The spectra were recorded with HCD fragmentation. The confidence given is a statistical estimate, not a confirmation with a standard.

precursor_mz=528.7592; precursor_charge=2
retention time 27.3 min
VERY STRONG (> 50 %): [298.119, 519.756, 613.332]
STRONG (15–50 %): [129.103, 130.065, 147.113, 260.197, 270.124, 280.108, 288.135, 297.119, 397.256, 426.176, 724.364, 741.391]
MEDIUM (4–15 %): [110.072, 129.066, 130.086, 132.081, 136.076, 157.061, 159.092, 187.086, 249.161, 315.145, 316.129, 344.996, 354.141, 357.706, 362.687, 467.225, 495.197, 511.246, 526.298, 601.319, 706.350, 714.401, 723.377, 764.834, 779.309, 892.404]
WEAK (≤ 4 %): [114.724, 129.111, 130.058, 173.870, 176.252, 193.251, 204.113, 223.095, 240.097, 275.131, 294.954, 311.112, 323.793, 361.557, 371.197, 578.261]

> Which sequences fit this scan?
EWQSEHIK
Match confidence: near certain

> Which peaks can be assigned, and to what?
imm. H = 110.072 | y_1-H2O = 129.103 | y_1-NH3 = 130.086 | y_1 = 147.113 | imm. W = 159.092 | y_2 = 260.197 | a_2 = 288.135 | b_2-H2O = 298.119 | int. WQ = 315.145 | b_2 = 316.129 | int. SEH = 354.141 | y_6-NH3^2 = 362.687 | y_6^2 = 371.197 | y_3 = 397.256 | b_3-H2O = 426.176 | int. SEHI = 467.225 | precursor-H2O^2 = 519.756 | y_4 = 526.298 | y_5 = 613.332 | y_6-H2O = 723.377 | y_6-NH3 = 724.364 | y_6 = 741.391 | b_6-H2O = 779.309 | b_7-H2O = 892.404

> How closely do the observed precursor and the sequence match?
Using the theoretical m/z of 528.7591, one obtains an error of +0.2 ppm.